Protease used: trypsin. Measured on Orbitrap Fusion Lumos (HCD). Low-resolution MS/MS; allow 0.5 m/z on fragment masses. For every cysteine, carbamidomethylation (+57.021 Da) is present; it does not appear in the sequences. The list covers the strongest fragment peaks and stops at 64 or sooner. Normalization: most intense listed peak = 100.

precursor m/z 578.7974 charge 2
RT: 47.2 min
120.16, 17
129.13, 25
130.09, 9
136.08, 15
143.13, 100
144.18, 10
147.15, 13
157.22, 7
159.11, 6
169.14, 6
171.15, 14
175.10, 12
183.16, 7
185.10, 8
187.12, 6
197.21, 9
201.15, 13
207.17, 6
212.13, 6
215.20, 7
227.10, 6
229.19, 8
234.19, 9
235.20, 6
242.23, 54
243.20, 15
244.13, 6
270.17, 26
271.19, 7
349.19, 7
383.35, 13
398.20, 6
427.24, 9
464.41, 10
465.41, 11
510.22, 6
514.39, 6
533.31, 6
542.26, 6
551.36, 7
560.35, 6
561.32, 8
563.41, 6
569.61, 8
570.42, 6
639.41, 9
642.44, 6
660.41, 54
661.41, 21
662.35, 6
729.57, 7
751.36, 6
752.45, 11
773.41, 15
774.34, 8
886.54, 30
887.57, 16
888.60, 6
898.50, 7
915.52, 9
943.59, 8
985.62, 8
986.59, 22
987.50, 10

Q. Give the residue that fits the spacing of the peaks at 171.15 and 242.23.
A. With a residue mass of 71.04, alanine (A) matches the gap of 71.08.

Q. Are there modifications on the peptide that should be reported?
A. None.

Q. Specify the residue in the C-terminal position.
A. Lysine, symbol K.

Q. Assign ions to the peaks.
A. 147.15 (y1), 510.22 (y4), 639.41 (y5), 752.45 (y6), 915.52 (y7), 986.59 (y8), 171.15 (b2), 242.23 (b3), 129.13 (y1-H2O), 898.50 (y7-NH3), 143.13 (a2), 120.16 (Imm-F), 136.08 (Imm-Y), 987.50 (y8 isotope)

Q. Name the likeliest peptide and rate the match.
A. GIAYIEFTDK (prob. 99%)

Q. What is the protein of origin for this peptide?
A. RRM domain-containing protein (A0A913Y7G1), residues 211 to 220.

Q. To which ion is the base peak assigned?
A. The peak at m/z 143.13 comes from a2, that is, the first 2 residues (GI), charge 1+, minus CO.

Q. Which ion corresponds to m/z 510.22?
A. m/z 510.22, ion y4, the last 4 residues (FTDK), charge 1+.

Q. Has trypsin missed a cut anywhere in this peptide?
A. Count: 0.